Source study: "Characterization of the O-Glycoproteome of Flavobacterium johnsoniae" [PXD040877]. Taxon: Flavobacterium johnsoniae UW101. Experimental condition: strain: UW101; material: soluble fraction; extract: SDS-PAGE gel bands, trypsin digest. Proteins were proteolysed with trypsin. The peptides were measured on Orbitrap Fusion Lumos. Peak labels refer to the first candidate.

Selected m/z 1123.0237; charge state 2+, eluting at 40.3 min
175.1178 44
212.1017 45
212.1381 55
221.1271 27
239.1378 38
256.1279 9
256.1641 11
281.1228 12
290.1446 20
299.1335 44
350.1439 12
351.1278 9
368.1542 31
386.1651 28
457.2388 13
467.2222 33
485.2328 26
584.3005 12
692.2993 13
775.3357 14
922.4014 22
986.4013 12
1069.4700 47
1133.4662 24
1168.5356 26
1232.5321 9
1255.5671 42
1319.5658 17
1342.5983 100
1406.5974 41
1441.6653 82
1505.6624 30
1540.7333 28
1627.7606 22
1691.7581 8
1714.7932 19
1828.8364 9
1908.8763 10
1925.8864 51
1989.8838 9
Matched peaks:
* 1342.5983 = y11-64
* 1441.6653 = y12-64
* 1925.8864 = y17-64
* 1069.4700 = y8-64
* 299.1335 = int. PNS
* 175.1178 = y1
* 1255.5671 = y10-64
* 1406.5974 = y11
* 239.1378 = b2-17
* 1505.6624 = y12
* 1540.7333 = y13-64
* 386.1651 = int. PNSS
* 485.2328 = int. PNSSV
* 1168.5356 = y9-64
* 1133.4662 = y8
* 922.4014 = y7-64
* 1627.7606 = y14-64
* 290.1446 = y2
* 1714.7932 = y15-64
* 1319.5658 = y10
* 775.3357 = y6-64
* 692.2993 = y5
* 584.3005 = int. PNSSVV
* 281.1228 = int. PNS-18
* 986.4013 = y7
* 256.1641 = b2
* 1828.8364 = y16-64
* 1989.8838 = y17
* 1232.5321 = y9
* 1691.7581 = y14
Candidates, best first:
#1 [Delta:H(2)C(2)]-TKPNSSVVSSVFFM[Oxidation]C[Carbamidomethyl]LEDR: 85%
#2 another sequence or form: 15%
Theoretical neutral mass: 2244.0555 Da
Precursor error: -10.1 ppm
Share of listed intensity explained: 78%
Source protein: Phosphate acetyltransferase (Fjoh_3529, A5FE25)
Location: 514-532
Species: Flavobacterium johnsoniae
Observed mass: 2244.033 Da
Residues whose order the peaks leave open: T1-K2, P3-S5, S6-V7, F13-M14, C15-E17